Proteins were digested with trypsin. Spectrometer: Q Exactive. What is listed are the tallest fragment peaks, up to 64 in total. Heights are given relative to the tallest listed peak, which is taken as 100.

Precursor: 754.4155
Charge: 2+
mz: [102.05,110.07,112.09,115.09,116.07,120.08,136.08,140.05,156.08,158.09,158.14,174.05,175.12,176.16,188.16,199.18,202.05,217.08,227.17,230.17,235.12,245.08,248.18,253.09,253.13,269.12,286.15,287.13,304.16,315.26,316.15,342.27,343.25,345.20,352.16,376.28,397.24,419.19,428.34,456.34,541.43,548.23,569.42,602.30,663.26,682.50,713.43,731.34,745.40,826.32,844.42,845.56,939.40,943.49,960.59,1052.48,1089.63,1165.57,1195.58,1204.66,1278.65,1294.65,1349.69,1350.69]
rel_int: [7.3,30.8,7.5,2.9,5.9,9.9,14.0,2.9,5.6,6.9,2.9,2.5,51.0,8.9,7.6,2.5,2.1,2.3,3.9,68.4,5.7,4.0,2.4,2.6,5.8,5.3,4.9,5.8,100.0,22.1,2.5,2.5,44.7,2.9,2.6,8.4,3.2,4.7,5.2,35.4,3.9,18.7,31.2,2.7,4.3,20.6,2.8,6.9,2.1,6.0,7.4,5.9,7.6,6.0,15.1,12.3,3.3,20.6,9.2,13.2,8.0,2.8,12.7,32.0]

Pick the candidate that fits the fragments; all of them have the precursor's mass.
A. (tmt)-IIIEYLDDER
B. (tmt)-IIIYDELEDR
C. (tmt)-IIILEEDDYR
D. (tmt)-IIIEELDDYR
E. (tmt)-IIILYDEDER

The answer is E. Counting the matched b and y ions gives 11 for A, 9 for B, 9 for C, 7 for D and 17 for E.

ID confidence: 99%
Fragment ions: y2 = 304.16; whole tag = 230.17; y1 = 175.12; b1 = 343.25; b2 = 456.34; b3 = 569.42; a1 = 315.26; y9 = 1165.57; b4 = 682.50; y4 = 548.23; b6 = 960.59; imm(Y) = 136.08; b8 = 1204.66; y8 = 1052.48; y7 = 939.40; imm(R-NH3) = 112.09; imm(E) = 102.05; y1-NH3 = 158.09; y6 = 826.32; b5 = 845.56; y2-NH3 = 287.13; a2 = 428.34; y2-H2O = 286.15; y3 = 419.19; y5 = 663.26; DE internal = 245.08; II internal = 227.17; a3 = 541.43; b7 = 1089.63; II-CO internal = 199.18; DE-CO internal = 217.08; p-H2O++ = 745.40